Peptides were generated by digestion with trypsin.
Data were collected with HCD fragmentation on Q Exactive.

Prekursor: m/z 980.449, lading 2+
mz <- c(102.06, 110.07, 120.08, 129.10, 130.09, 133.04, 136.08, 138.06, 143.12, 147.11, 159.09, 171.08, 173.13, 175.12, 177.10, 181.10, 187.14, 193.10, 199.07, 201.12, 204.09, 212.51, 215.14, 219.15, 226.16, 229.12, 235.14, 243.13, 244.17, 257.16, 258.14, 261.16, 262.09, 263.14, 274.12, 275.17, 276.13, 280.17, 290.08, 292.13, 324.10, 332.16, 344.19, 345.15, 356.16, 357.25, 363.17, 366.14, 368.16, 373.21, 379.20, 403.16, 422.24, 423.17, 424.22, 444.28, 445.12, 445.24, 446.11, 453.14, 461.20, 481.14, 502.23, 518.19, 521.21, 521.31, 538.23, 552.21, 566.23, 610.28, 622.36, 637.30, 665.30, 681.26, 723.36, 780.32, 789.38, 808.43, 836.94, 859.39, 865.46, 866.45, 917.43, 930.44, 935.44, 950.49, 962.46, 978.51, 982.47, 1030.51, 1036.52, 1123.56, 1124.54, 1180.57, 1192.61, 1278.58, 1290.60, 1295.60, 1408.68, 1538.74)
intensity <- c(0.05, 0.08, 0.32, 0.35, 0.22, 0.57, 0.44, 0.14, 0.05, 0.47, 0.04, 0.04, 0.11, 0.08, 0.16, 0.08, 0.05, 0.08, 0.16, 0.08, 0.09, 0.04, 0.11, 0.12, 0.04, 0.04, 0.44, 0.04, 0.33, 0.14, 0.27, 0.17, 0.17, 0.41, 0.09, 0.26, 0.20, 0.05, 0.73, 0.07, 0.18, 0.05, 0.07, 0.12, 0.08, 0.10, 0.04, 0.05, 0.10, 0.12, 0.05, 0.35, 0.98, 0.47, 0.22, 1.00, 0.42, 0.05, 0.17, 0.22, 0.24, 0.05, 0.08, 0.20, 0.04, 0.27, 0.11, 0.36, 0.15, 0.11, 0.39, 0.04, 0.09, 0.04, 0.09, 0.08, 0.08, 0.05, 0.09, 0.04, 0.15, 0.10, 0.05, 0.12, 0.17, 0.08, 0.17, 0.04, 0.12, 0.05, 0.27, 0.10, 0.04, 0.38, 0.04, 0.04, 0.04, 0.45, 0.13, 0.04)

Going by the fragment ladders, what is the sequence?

At charge 2+, a precursor m/z of 980.449 gives a neutral mass of 1958.883 Da.

y series, C-terminal end first, starting from the mass of water plus a proton (19.018):
y1 147.11: +128.09 = K
y2 275.17: +128.06 = Q
y3 422.24: +147.07 = F
y4 521.31: +99.07 = V
y5 622.36: +101.05 = T
y6 808.43: +186.07 = W
y7 865.46: +57.03 = G
y9 1036.52: +171.06 = a mass that would fit G + N
y10 1123.56: +87.04 = S
y11 1180.57: +57.01 = G
y12 1295.60: +115.03 = D
y13 1408.68: +113.08 = L/I
MH+ minus the last y ion: 551.21 = a gap, left open

b-ion ladder, read starting at the N-terminus, from a single proton (1.007):
b2 263.14: +262.13 = a mass that would fit V + Y
b3 423.17: +160.03 = C(+57.02)
b4 552.21: +129.04 = E
b5 665.30: +113.09 = L/I
b6 780.32: +115.02 = D

Partial sequence: <gap 262.13>C[+57.0215]ELDGS<gap 171.06>GWTVFQK. Read L as L or I.

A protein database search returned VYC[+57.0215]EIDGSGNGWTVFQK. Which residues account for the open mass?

VY accounts for the 262.13 gap (calc. 262.132).
GN accounts for the 171.06 gap (calc. 171.064).
Peptide mass: 1958.883 Da (calculated).

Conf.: 99%
Marked peaks:
mz,ion
147.11,y1
275.17,y2
422.24,y3
521.31,y4
622.36,y5
808.43,y6
865.46,y7
1036.52,y9
1123.56,y10
1180.57,y11
1295.60,y12
1408.68,y13
263.14,b2
423.17,b3
552.21,b4
665.30,b5
780.32,b6
129.10,y1-H2O
130.09,y1-NH3
257.16,y2-H2O
258.14,y2-NH3
1278.58,y12-NH3
235.14,a2
637.30,a5
173.13,internal TV-CO
201.12,internal TV
215.14,internal EI-CO
229.12,internal ID
243.13,internal EI
262.09,internal C[+57.0215]E-CO
276.13,internal FQ
290.08,internal C[+57.0215]E
324.10,internal YC[+57.0215]
345.15,internal GWT
403.16,internal C[+57.0215]EI
453.14,internal YC[+57.0215]E
518.19,internal C[+57.0215]EID
566.23,internal YC[+57.0215]EI
102.06,imm E
120.08,imm F
133.04,imm C(cam)
136.08,imm Y
159.09,imm W